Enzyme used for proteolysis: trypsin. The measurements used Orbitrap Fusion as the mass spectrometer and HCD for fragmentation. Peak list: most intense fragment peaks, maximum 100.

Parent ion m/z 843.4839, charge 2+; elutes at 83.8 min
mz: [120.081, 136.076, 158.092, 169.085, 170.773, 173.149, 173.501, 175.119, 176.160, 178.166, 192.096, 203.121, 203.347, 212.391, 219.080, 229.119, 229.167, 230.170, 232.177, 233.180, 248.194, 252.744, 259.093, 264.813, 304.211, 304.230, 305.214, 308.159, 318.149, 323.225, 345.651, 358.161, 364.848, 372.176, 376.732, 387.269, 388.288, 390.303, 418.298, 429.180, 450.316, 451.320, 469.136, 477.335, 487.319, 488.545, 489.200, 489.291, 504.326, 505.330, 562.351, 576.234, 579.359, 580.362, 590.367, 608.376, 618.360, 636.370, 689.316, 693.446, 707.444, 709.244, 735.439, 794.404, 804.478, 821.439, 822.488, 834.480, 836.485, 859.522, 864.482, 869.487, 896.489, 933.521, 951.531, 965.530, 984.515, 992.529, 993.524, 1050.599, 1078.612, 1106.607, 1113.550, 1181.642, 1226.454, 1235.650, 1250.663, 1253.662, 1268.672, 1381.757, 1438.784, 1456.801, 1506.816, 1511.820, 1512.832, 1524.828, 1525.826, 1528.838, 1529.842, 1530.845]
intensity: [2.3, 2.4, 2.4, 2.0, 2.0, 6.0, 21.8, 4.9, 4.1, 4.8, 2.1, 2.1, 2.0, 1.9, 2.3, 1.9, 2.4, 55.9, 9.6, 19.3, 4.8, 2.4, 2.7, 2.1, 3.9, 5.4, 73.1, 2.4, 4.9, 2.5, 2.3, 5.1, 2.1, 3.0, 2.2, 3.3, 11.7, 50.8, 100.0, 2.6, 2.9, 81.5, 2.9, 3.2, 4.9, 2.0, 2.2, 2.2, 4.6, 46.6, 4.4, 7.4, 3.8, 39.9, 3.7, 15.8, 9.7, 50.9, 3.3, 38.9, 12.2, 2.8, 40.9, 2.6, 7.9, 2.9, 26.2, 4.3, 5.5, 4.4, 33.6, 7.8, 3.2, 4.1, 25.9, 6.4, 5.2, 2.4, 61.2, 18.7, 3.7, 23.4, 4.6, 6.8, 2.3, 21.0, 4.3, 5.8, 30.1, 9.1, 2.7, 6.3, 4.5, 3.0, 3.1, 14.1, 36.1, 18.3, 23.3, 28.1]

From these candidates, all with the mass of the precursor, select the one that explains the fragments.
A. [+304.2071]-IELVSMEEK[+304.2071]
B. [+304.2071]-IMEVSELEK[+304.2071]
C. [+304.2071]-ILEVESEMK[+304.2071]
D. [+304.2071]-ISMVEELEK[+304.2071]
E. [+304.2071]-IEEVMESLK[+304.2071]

Selected: D, [+304.2071]-ISMVEELEK[+304.2071]. Matches among the b and y ions: 6 for A, 10 for B, 4 for C, 16 for D and 4 for E.

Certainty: very high
Annotated peaks: 418.298 [b(1)+]; 451.320 [y(1)+]; 305.214 [whole tag]; 993.524 [b(6)+]; 636.370 [b(3)+]; 390.303 [a(1)+]; 505.330 [b(2)+]; 735.439 [b(4)+]; 580.362 [y(2)+]; 693.446 [y(3)+]; 864.482 [b(5)+]; 1268.672 [y(8)+]; 822.488 [y(4)+]; 951.531 [y(5)+]; 1106.607 [b(7)+]; 1235.650 [b(8)+]; 1050.599 [y(6)+]; 608.376 [a(3)+]; 707.444 [a(4)+]; 618.360 [b(3)-H2O+]; 804.478 [y(4)-H2O+]; 1181.642 [y(7)+]; 965.530 [a(6)+]; 836.485 [a(5)+]; 358.161 [internal-VEE]; 487.319 [b(2)-H2O+]; 318.149 [internal-SMV]; 562.351 [y(2)-H2O+]; 834.480 [p-H2O++]; 1250.663 [y(8)-H2O+]; 933.521 [y(5)-H2O+]; 1078.612 [a(7)+]; 477.335 [a(2)+]; 372.176 [internal-EEL]; 259.093 [internal-EE]; 219.080 [internal-SM]; 489.200 [internal-MVEE]; 229.119 [internal-VE]